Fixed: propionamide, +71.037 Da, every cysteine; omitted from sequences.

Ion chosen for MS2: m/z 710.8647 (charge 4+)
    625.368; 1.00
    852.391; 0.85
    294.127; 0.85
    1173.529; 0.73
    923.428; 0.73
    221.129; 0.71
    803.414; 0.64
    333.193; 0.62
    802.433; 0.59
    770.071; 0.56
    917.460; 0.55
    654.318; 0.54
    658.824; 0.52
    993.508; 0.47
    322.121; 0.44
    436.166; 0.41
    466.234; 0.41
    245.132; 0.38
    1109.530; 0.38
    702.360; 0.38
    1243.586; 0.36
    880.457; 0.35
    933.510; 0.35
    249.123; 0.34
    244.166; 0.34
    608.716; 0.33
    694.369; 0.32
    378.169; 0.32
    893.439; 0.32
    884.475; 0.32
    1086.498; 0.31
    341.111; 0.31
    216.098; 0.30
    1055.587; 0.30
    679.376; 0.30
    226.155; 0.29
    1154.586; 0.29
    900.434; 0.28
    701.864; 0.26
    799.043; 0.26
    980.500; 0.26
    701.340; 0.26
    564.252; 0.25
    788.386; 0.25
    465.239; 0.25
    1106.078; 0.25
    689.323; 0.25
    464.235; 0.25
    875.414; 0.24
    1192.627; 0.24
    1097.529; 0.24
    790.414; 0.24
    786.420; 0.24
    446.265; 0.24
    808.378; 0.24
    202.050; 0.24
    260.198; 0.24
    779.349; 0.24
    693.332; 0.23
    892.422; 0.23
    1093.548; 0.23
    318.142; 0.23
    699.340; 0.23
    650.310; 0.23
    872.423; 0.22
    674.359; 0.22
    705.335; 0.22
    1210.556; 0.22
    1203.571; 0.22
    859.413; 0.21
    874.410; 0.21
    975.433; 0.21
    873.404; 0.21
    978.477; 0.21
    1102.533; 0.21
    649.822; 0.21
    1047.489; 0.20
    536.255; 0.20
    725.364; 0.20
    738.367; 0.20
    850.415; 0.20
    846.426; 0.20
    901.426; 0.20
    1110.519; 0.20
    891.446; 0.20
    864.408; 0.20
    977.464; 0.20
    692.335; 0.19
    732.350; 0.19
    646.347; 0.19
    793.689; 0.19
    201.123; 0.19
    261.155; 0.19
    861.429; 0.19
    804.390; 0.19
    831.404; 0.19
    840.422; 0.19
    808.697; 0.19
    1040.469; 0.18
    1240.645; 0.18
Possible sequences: {"CFNPPPKPEPFQFGQSSQKPPVAGGK": 0.90}
Modifications: only the fixed ones | Share of listed intensity explained: 23% | Bond coverage: 11 of 25 | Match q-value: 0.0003 | From protein: Phosphorylated adapter RNA export protein (PHAX, Q9H814) | Protein positions: 87-112 | Taxon: Homo sapiens
Annotation:
261.16,y3
294.13,a2
322.12,b2
436.17,b3
625.37,y7
654.32,b11-H2O²⁺
694.37,y14²⁺
705.34,int. PFQFGQ
770.07,y22³⁺
802.43,y23³⁺
880.46,y17²⁺
893.44,b15²⁺
993.51,y19²⁺
1055.59,y11
1106.08,y21²⁺
1154.59,y22²⁺
1240.65,y13

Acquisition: The sample analysed here came from Homo sapiens. The digesting enzyme was trypsin. Mass spectrometer Q Exactive HF, fragmentation HCD.